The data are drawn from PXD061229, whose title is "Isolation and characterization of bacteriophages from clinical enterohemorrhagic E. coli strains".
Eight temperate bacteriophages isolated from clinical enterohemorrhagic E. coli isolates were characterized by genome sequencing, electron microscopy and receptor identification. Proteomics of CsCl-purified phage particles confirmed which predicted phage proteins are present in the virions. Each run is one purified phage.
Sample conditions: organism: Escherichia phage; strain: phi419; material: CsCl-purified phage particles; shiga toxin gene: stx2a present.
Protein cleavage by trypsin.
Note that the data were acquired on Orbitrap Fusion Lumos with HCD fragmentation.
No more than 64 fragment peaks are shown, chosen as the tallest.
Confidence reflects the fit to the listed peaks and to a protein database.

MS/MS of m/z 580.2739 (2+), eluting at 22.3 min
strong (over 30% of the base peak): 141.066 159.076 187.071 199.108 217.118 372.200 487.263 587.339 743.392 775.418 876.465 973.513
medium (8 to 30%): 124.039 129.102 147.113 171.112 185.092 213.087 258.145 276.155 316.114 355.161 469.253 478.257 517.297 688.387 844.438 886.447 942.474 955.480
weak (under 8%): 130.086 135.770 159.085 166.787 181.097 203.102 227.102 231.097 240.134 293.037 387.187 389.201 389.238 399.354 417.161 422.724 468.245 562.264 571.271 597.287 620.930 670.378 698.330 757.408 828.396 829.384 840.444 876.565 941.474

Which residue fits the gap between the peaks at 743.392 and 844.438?
They sit 101.046 apart, and that matches threonine (T) (residue mass 101.048).

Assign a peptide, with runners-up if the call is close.
GEETPEQLEK, very strong

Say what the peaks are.
y1 (147.113), y2 (276.155), y3 (389.238), y4 (517.297), y6 (743.392), y6++ (372.200), y7 (844.438), y7++ (422.724), b2 (187.071), b3 (316.114), b4 (417.161), y1-H2O (129.102), y1-NH3 (130.086), y2-H2O (258.145), y8-H2O (955.480), a2 (159.076), parent-H2O++ (571.271), int. PEQ (355.161), int. PEQL (468.245), int. PEQLE (597.287)

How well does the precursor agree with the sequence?
Error in ppm: -6.2 (calculated m/z 580.2775).

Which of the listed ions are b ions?
b2, b3 and b4.